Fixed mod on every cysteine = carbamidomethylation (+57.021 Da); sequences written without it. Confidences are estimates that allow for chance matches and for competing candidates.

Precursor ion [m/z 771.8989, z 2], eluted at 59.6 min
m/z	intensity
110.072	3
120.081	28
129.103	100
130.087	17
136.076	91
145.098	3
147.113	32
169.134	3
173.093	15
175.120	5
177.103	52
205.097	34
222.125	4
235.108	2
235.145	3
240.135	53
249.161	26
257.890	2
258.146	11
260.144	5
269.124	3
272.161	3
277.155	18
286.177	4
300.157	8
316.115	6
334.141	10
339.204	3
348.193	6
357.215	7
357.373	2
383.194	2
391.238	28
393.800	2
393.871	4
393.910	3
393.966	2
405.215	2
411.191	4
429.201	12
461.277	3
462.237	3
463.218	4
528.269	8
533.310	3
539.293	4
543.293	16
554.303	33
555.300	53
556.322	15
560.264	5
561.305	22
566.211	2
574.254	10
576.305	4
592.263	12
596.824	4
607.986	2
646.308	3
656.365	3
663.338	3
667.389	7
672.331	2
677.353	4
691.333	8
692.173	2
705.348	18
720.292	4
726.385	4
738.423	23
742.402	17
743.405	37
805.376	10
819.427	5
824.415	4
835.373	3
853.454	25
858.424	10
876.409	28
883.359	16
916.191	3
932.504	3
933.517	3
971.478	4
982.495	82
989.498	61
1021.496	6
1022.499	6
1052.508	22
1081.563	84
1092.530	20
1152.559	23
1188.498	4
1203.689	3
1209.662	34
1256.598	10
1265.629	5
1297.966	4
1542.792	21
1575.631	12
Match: GFEKVEDALYLMK - high
PTMs: none; Elemental formula: C71H111N15O21S; Calculated mass: 1541.7800 Da; Intensity explained: 71%; Bonds covered: 10 of 12; Protein match: NAD(P)-dependent alcohol dehydrogenase (adh, A0A0B7H1Q9); Neutral mass: 1541.783 Da
Marked peaks: [(120.081, "imm(F)"), (129.103, "y1-H2O"), (130.087, "y1-NH3"), (136.076, "imm(Y)"), (147.113, "y1"), (177.103, "a2"), (205.097, "b2"), (240.135, "internal-EK-H2O"), (249.161, "internal-LY-CO"), (258.146, "internal-EK"), (260.144, "y2-H2O"), (277.155, "internal-LY"), (300.157, "internal-DAL"), (316.115, "internal-EDA"), (334.141, "b3"), (339.204, "internal-EKV-H2O"), (348.193, "internal-ALY"), (357.215, "internal-EKV"), (391.238, "y3"), (405.215, "internal-FEK"), (429.201, "internal-EDAL"), (461.277, "internal-ALYL"), (462.237, "b4"), (463.218, "internal-DALY"), (533.310, "a5"), (543.293, "b5-H2O"), (554.303, "y4"), (561.305, "b5"), (596.824, "y10-NH3++"), (667.389, "y5"), (672.331, "b6-H2O"), (738.423, "y6"), (805.376, "b7"), (853.454, "y7"), (876.409, "b8"), (971.478, "b9-H2O"), (982.495, "y8"), (989.498, "b9"), (1081.563, "y9"), (1152.559, "b10"), (1209.662, "y10"), (1542.792, "p")]

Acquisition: Experimental condition: organism: Treponema phagedenis; material: cell pellet. Proteolysis was carried out with trypsin. Instrument = Q Exactive.